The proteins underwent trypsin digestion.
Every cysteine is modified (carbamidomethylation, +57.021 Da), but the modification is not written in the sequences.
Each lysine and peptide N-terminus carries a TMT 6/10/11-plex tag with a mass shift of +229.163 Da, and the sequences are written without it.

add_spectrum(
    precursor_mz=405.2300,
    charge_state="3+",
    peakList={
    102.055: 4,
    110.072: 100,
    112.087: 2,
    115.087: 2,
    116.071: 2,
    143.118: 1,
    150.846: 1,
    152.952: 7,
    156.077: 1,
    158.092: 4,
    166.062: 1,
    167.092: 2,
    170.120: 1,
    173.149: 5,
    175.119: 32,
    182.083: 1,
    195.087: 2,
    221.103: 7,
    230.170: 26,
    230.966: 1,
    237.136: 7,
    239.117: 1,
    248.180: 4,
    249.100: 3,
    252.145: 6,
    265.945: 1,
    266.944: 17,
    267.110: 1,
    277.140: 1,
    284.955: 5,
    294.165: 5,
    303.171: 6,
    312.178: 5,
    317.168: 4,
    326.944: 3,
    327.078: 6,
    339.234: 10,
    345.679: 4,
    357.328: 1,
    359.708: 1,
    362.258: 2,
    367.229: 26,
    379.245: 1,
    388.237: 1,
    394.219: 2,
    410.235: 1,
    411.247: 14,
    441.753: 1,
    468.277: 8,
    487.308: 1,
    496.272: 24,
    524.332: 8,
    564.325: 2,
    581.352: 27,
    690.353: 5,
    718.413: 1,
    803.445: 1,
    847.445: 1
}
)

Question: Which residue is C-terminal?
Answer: The residue is arginine (R).

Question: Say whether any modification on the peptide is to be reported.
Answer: No.

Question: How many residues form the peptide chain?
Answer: It has 8 residues.

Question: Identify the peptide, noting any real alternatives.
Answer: HEHGIVHR
Probability: 99%

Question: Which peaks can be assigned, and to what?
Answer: {"imm. E": 102.06, "imm. H": 110.07, "imm. R-NH3": 112.09, "y1-NH3": 158.09, "int(HG-CO)": 167.09, "y1": 175.12, "int(HG)": 195.09, "cleaved tag": 230.17, "int(VH)": 237.14, "int(EH-H2O)": 249.10, "int(EH)": 267.11, "y2-H2O": 294.17, "y2": 312.18, "b3++": 317.17, "a1": 339.23, "b4++": 345.68, "y6++": 359.71, "b1": 367.23, "y3-NH3": 394.22, "y3": 411.25, "a2": 468.28, "b2": 496.27, "y4": 524.33, "y5-NH3": 564.33, "y5": 581.35, "b4": 690.35, "y6": 718.41, "b5": 803.45}

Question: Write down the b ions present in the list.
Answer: b1, b2, b3, b4 and b5.

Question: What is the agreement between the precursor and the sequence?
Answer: Theoretical m/z 405.2299; mass error +0.2 ppm.

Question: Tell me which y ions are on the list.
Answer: y1, y2, y3, y4, y5 and y6.